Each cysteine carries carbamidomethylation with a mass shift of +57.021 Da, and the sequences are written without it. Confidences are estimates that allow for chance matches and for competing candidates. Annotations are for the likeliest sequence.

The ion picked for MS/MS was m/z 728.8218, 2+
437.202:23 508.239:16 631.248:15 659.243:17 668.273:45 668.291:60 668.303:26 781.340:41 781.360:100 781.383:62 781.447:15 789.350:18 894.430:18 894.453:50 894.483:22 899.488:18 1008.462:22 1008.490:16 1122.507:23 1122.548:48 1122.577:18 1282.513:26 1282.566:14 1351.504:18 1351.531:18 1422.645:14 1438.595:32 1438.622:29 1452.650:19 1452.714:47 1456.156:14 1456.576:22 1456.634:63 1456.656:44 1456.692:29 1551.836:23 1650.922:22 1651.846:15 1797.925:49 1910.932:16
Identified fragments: 668.291 y_5 | 781.360 y_6 +L | 894.453 y_7 +L | 1008.490 y_8 +N | 1122.548 y_9 +N | 1282.566 y_10 +C | 789.350 b_7 | 1282.513 b_11 | 659.243 b_6-NH3 | 1456.634 precursor
Peptide call: SSCNNLLCAFDR
Confidence: very strong
PTMs: only the fixed ones
Theoretical neutral mass: 1455.6235 Da
Mass error: +3.8 ppm
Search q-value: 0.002
Measured neutral mass: 1455.629 Da
Specificity: one end was not made by the enzyme

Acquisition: Sample origin: Gossypium hirsutum. Digestion of the proteins employed trypsin. For these measurements the instrument was TripleTOF 6600.